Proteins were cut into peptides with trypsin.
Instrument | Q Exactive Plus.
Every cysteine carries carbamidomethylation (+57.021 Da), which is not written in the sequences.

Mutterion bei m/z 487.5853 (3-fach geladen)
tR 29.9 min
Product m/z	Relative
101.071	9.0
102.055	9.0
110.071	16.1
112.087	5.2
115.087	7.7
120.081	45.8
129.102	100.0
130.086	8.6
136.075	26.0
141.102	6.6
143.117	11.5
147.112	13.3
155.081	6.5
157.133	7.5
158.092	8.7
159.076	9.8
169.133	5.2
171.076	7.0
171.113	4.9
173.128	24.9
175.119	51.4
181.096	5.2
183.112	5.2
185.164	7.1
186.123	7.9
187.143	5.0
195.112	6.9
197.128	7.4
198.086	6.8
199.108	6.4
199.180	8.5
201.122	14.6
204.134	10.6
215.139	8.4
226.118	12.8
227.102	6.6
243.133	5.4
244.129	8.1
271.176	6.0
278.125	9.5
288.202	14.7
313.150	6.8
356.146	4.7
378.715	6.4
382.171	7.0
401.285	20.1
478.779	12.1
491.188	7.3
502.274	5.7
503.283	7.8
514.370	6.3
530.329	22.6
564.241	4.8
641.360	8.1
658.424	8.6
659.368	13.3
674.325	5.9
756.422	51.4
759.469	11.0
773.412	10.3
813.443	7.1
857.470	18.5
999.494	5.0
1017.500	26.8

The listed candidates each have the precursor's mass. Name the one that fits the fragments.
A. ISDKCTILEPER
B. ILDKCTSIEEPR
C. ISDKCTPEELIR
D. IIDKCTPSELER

ISDKCTPEELIR, listed as C. The b and y ions that match come to 7 for A, 2 for B, 11 for C and 2 for D.

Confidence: 0.99
Interpreted peaks:
  102.055 immonium E
  112.087 immonium R-NH3
  158.092 y1-NH3
  173.128 a2
  175.119 y1
  183.112 b2-H2O
  201.122 b2
  271.176 y2-NH3
  288.202 y2
  356.146 internal-PEE
  378.715 y6 2+
  401.285 y3
  491.188 internal-SDKC
  530.329 y4
  641.360 y5-H2O
  659.368 y5
  674.325 y11 2+
  756.422 y6
  857.470 y7
  999.494 y8-H2O
  1017.500 y8